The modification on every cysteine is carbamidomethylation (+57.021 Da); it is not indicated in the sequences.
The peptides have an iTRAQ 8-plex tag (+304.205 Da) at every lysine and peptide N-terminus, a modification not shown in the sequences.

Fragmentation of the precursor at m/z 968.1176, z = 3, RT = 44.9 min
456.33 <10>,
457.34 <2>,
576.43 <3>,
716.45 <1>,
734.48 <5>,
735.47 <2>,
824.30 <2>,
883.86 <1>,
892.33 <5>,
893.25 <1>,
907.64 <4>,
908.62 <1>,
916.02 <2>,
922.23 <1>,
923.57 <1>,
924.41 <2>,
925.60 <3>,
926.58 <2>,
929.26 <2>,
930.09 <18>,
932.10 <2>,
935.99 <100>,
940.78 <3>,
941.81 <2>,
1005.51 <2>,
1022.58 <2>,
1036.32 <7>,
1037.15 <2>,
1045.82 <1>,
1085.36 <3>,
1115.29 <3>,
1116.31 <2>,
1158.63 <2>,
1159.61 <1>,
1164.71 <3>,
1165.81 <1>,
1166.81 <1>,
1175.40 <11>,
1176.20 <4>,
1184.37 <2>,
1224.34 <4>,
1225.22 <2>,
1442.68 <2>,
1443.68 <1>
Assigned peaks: 456.33 [y4], 734.48 [y6], 892.33 [y16(2+)], 576.43 [b2], 1005.51 [b5], 1085.36 [b16(2+)], 1224.34 [b18(2+)], 1115.29 [y20-98(2+)], 907.64 [b5-98], 1022.58 [b6-98], 1036.32 [b16-98(2+)], 1175.40 [b18-98(2+)], 457.34 [y4 isotope], 735.47 [y6 isotope], 908.62 [b5-98 isotope]
Top candidate: RDS(ph)FDDRGPSLNPVLDYDHGSR
Assignment confidence: possible
Alternative assignments: RDSFDDRGPS(ph)LNPVLDYDHGSR - unlikely
Precursor neutral mass: 2901.331 Da

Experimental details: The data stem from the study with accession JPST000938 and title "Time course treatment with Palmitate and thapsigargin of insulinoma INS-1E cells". Biological source: Rattus rattus. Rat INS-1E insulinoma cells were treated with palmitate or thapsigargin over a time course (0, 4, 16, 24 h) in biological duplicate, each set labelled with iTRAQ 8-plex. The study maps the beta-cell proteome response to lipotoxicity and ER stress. Sample details: material: INS-1E insulinoma cells; strain: INS-1E. Digestion of the proteins employed trypsin. Spectra were recorded on LTQ Orbitrap Velos using CID fragmentation. Fragment masses are of low resolution, good to about 0.5 m/z.